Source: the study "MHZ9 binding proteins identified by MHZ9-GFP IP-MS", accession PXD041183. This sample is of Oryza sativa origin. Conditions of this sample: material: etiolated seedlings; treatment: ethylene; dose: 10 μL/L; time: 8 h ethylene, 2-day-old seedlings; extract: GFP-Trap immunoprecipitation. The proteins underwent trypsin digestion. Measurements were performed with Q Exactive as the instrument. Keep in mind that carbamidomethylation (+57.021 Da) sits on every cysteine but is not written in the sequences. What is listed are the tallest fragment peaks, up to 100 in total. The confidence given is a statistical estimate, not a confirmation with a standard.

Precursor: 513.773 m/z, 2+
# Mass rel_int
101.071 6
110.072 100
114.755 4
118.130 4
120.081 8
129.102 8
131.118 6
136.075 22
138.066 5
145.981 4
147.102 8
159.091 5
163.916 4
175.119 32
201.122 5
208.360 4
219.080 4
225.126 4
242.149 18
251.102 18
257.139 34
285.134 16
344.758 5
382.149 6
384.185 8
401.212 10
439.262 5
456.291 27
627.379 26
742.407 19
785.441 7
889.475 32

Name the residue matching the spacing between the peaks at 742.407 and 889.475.
The distance between the peaks is 147.068, which fits the residue mass of phenylalanine (F), 147.068.

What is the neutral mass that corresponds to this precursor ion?
The expression (m/z − 1.00728) × 2 evaluates to 1025.531 Da.

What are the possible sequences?
HFDLIPER (very high, 99%)

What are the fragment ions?
110.07	immonium H
120.08	immonium F
175.12	y1
257.14	a2
285.13	b2
382.15	b3-H2O
384.19	y3-NH3
401.21	y3
627.38	y5
742.41	y6
889.48	y7

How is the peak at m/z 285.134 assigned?
That peak, m/z 285.134, is b2: the first 2 residues (HF), charge 1+.

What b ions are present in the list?
b2.

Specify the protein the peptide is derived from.
nicotianamine aminotransferase (Os02g0302700, A0A0P0VI38), residues 176 to 183 (not unique: other genes encoding it, 1).